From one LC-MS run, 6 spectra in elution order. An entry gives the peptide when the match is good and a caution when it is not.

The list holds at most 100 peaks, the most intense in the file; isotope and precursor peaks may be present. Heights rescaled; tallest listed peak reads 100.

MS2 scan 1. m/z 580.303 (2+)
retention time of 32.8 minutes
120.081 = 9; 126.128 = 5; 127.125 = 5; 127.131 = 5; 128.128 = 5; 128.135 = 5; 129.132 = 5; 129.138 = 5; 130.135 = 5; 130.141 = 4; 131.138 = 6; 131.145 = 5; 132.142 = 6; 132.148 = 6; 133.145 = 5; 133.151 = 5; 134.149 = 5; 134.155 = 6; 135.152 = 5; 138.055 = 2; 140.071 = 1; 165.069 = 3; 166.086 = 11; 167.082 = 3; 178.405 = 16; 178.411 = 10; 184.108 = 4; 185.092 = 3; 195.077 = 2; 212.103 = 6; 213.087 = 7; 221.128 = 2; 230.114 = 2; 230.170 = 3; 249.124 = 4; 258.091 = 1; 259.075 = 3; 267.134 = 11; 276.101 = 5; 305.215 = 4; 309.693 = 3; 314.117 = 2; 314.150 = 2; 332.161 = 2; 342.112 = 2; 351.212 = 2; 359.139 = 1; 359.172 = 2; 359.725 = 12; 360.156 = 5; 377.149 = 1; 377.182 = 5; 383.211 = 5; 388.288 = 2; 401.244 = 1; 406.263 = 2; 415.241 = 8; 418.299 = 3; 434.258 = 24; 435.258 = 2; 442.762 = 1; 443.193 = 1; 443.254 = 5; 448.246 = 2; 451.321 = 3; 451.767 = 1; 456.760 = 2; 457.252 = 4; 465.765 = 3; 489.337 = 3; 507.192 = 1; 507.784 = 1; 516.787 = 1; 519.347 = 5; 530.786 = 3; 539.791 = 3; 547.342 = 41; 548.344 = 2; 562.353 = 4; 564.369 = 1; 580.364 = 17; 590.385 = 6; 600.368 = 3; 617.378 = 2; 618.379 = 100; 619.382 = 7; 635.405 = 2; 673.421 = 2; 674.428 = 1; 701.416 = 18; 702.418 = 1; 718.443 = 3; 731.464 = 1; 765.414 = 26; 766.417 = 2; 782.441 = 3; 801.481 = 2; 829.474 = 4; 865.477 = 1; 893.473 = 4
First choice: none found

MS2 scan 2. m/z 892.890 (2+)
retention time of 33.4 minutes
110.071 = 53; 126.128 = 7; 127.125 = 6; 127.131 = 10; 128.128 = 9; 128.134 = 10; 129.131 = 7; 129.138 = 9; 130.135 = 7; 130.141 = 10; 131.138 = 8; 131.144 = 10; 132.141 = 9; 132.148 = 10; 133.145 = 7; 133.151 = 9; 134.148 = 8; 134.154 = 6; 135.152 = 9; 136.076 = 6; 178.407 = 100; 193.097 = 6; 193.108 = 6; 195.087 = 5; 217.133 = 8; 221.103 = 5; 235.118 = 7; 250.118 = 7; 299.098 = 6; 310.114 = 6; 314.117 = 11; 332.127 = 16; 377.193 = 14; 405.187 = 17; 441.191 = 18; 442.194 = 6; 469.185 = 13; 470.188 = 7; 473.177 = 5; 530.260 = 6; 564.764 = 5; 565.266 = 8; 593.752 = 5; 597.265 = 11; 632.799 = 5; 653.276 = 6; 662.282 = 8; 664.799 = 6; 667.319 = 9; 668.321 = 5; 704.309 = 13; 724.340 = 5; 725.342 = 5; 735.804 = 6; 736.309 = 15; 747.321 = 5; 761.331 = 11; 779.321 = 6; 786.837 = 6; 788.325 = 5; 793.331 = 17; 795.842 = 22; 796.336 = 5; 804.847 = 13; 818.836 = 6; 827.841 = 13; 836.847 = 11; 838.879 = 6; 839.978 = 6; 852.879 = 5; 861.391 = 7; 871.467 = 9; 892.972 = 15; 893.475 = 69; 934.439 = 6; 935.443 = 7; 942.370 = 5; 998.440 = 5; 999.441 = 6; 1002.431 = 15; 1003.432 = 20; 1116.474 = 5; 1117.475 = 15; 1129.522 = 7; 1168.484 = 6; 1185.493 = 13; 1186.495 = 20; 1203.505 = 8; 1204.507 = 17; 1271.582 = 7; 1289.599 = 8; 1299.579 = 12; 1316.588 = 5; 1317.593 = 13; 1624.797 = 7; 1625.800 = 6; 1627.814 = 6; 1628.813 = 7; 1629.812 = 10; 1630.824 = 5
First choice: unassigned

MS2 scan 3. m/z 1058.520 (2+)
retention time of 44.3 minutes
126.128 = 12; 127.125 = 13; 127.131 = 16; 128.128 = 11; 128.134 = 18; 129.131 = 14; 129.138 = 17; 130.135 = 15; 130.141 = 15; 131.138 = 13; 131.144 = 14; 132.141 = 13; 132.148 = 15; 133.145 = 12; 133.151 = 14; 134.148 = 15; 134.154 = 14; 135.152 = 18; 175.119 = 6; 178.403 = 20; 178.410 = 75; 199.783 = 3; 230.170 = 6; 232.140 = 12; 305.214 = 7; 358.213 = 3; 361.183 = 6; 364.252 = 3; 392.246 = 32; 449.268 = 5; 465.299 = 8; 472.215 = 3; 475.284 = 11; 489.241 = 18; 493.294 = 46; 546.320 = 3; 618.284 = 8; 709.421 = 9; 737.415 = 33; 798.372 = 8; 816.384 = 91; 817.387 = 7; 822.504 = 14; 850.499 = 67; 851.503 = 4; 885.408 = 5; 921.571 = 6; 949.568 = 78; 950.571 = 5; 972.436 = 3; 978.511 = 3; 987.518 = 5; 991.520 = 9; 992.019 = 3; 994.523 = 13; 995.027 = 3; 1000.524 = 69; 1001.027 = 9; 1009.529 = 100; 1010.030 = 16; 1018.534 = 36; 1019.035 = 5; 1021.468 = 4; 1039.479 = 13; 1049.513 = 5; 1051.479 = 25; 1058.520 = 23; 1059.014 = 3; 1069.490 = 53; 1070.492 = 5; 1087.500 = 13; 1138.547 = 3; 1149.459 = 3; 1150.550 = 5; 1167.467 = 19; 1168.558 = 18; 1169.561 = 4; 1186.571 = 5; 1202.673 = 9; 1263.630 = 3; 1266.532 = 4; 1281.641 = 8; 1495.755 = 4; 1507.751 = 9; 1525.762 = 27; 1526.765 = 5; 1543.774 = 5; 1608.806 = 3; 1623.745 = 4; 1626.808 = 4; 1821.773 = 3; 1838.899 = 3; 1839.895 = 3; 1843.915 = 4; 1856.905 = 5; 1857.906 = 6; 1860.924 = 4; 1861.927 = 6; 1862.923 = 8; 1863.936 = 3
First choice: unknown

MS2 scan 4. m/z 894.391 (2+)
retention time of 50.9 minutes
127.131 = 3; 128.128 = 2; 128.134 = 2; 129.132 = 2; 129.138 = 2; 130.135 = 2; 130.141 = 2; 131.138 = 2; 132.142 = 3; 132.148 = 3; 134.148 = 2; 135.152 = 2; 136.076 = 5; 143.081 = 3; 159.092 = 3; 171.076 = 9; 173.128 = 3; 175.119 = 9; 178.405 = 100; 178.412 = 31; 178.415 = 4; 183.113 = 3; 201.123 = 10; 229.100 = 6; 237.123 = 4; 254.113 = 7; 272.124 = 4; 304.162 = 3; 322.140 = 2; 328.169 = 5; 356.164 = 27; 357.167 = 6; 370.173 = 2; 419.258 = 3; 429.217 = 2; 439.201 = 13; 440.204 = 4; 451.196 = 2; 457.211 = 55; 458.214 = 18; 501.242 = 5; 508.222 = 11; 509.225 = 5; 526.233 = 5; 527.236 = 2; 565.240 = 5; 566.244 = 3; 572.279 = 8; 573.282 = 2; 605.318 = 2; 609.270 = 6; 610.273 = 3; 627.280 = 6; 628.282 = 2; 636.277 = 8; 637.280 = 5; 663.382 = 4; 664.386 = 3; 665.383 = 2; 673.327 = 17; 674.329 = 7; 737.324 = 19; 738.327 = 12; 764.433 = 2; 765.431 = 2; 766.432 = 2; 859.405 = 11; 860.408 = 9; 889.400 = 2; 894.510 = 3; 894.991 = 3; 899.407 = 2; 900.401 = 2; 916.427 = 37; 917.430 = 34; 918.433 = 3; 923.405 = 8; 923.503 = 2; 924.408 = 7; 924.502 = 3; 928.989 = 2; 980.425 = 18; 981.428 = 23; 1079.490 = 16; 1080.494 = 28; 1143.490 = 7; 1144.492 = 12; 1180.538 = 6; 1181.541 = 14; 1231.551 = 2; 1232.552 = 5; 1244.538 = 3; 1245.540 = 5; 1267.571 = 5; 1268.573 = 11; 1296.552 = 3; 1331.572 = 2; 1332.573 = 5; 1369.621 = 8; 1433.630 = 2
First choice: no peptide assigned

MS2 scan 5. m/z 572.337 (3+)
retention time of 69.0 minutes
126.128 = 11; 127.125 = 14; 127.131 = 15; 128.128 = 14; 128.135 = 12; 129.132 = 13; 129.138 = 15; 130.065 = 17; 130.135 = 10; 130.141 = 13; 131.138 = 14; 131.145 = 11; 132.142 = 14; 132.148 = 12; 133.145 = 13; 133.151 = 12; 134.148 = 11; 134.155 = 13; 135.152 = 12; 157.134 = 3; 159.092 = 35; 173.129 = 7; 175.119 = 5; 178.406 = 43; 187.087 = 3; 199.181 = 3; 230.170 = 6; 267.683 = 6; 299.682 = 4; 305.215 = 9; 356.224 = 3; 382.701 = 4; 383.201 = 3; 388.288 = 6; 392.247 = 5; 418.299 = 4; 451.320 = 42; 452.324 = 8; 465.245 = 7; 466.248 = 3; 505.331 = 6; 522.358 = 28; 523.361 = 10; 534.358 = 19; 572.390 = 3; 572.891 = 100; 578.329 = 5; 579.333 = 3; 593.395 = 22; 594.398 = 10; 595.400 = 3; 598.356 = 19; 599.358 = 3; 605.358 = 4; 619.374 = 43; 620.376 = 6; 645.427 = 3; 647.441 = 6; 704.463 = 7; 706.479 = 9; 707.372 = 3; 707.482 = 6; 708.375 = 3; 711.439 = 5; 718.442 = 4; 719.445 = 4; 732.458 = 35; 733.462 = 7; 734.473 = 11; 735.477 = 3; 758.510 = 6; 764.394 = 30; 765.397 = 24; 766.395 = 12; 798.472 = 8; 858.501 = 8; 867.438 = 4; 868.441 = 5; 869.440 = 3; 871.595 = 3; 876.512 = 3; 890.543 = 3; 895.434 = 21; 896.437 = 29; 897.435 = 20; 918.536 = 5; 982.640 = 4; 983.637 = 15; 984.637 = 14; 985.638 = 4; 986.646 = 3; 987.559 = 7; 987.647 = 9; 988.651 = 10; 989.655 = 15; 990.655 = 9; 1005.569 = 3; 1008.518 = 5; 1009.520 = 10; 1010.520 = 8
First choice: no reliable match
A peptide near this m/z would explain some peaks: (tmtpro)-C(cam)LEGMILAAK(tmtpro) (3+, m/z 572.00): 451.320 y1, 522.358 y2, 578.329 b2, 593.395 y3, 706.479 y4, 707.372 b3, 764.394 b4, 895.434 b5, 1008.518 b6

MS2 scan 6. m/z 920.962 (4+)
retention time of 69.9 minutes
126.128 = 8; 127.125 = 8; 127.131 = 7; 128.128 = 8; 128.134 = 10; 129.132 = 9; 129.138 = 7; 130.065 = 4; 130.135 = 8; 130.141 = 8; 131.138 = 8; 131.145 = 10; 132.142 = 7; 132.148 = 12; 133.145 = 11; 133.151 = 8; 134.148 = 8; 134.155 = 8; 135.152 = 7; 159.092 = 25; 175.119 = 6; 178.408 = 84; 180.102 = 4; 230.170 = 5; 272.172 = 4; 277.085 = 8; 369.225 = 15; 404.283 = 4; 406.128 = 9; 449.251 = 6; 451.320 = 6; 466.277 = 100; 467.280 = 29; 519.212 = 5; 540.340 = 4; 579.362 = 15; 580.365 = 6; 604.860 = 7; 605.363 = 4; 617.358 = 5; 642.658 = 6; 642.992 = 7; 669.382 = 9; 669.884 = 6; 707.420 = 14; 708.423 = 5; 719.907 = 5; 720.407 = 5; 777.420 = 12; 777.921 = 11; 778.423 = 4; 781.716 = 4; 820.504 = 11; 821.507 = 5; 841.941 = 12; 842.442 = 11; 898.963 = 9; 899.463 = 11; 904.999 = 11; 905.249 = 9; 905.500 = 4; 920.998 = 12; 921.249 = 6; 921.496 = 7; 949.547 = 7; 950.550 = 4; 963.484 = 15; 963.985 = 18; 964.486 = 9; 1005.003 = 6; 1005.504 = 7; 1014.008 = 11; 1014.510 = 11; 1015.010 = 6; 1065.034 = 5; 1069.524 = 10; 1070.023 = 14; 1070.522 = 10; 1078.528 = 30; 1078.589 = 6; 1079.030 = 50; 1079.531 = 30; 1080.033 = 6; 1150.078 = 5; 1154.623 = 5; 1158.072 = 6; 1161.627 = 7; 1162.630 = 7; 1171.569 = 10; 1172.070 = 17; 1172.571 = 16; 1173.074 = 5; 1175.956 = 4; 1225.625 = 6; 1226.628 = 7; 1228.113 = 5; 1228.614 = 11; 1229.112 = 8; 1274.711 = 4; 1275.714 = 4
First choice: no reliable match

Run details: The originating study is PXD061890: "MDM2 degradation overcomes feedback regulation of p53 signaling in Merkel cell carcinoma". Sampled organism(s): Homo sapiens. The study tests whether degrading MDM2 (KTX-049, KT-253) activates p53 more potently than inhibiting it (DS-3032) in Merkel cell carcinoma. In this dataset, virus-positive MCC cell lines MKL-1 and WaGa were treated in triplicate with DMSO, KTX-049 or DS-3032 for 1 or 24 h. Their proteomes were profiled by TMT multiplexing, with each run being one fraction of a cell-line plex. Cells lysed in 8 M urea/EPPS, reduced (TCEP), alkylated (iodoacetamide), methanol-chloroform precipitated, trypsin digested, TMT labelled and fractionated; analysed on Orbitrap Fusion Lumos. The peptides result from digestion with trypsin. Acquired on Orbitrap Fusion Lumos with HCD.